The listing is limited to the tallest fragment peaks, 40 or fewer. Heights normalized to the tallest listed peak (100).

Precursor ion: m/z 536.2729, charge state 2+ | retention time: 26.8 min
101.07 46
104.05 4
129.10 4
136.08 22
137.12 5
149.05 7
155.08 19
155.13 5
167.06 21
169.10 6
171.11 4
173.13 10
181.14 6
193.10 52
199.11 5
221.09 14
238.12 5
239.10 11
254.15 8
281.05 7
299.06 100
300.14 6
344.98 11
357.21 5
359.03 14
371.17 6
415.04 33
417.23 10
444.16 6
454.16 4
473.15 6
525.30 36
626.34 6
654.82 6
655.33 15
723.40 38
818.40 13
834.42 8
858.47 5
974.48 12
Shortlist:
1. GYQPTPAMAK(+8) (99%)
Elemental formula: C41[13C]6H74N10[15N]2O14S
Theoretical neutral mass: 1070.5310 Da
Precursor error: +0.2 ppm
Matched intensity: 44%
Bonds covered: 6 of 9
Taxon: Homo sapiens
Measured neutral mass: 1070.531 Da
Assigned peaks: a2 (193.10), Imm-Q (101.07), y7 (723.40), y5 (525.30), Imm-Y (136.08), b2 (221.09), y8-H2O 2+ (417.23), y8-NH3 (834.42), y6 (626.34), int(PAM) (300.14), int(PAMA) (371.17), y1 (155.13), y1-H2O (137.12), y3 (357.21), Imm-M (104.05)

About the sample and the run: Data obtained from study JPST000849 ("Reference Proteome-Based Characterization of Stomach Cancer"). The sample derives from Homo sapiens. Sample details: strain: MKN-74; material: cells; health: stomach cancer; fraction: fraction 7. The protease used was trypsin. Data were collected with HCD fragmentation on Q Exactive.